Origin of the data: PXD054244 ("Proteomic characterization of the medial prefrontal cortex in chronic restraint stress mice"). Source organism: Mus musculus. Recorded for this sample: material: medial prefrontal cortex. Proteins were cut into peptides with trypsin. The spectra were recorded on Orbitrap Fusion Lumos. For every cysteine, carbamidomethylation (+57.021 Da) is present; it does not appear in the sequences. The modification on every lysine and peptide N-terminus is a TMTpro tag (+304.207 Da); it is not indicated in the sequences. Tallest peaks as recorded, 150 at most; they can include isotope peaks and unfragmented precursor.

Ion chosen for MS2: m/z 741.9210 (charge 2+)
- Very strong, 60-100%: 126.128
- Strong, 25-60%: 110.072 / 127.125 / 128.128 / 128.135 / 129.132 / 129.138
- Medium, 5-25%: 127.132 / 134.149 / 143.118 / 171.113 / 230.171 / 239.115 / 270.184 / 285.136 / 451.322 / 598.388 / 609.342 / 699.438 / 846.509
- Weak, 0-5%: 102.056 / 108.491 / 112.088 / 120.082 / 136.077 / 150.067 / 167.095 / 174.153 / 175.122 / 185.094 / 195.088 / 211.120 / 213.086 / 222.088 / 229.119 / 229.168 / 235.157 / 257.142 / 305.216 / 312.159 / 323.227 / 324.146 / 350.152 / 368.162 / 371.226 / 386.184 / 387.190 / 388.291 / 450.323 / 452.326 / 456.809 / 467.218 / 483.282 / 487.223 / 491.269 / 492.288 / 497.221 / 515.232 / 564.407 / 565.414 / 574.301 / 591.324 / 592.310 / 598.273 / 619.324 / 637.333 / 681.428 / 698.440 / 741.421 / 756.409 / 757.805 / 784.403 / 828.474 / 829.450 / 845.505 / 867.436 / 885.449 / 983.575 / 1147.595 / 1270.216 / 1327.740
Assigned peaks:
- 451.322: y1+
- 598.388: y2+
- 699.438: y3+
- 846.509: y4+
- 637.333: b3+
- 784.403: b4+
- 885.449: b5+
- 681.428: y3-H2O+
- 619.324: b3-H2O+
- 867.436: b5-H2O+
- 609.342: a3+
- 756.409: a4+
- 120.082: immonium F
- 305.216: whole tag
- 126.128: tag reporter
- 127.125: tag reporter
- 127.132: tag reporter
- 128.128: tag reporter
- 128.135: tag reporter
- 129.132: tag reporter
- 129.138: tag reporter
- 134.149: tag reporter
- 452.326: y1+ iso1
Hits:
1. MSNFTFK (0.90)
Molecular formula: C56[13C]14H109N11[15N]4O17S; Theoretical neutral mass: 1481.8198 Da; Error: +5.2 ppm; Matched intensity: 69%; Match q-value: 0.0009; Source protein: Interleukin-1 alpha (Il1a, P01582); Location: 62-68; Species: Mus musculus; Precursor neutral mass: 1481.827 Da; Residues whose order the peaks leave open: M1-N3